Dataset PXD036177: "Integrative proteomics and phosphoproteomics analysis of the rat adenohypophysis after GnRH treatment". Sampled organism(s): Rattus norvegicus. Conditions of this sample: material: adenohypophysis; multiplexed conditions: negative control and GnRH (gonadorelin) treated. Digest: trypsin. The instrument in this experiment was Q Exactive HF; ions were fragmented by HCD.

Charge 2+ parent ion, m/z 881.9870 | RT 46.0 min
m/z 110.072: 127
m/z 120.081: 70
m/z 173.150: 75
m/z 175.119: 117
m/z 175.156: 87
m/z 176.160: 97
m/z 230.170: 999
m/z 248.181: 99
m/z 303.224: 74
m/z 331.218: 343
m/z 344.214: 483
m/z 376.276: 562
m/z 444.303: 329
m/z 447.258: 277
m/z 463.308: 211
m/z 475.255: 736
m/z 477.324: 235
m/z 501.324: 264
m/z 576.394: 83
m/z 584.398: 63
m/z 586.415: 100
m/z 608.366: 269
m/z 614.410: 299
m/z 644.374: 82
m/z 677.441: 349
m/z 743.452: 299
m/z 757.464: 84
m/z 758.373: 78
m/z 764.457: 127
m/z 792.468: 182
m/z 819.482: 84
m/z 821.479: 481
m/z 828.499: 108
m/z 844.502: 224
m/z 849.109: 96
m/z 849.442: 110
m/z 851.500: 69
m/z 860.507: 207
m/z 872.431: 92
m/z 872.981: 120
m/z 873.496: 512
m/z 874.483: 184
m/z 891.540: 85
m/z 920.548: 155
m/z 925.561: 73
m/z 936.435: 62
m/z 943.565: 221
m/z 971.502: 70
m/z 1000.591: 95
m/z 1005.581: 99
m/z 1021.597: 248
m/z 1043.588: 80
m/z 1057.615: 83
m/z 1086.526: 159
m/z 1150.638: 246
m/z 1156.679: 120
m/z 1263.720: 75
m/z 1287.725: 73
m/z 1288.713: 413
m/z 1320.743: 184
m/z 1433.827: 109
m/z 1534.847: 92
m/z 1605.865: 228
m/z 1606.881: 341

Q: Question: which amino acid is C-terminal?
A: Lysine [K].

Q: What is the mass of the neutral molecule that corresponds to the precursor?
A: 1761.959 Da, calculated as (m/z − 1.00728) × 2.

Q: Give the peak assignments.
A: 230.17 [tag ion], 344.21 [b1], 376.28 [y1], 447.26 [a2], 463.31 [y2], 475.26 [b2], 576.39 [y3], 677.44 [y4], 792.47 [y5], 872.43 [b5], 872.98 [p-H2O++], 891.54 [y6], 971.50 [b6], 1005.58 [y7], 1086.53 [b7], 1288.71 [y9]

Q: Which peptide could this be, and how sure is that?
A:
* [TMT6plex]-NMPWNVDTLSK[TMT6plex] (confidence 99%)

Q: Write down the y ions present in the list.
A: y1, y2, y3, y4, y5, y6, y7 and y9.

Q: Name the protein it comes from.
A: Hsp90 co-chaperone Cdc37 (Cdc37, Q63692), residues 112 to 122.

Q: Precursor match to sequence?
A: Calc. m/z 881.9817, error +6.0 ppm.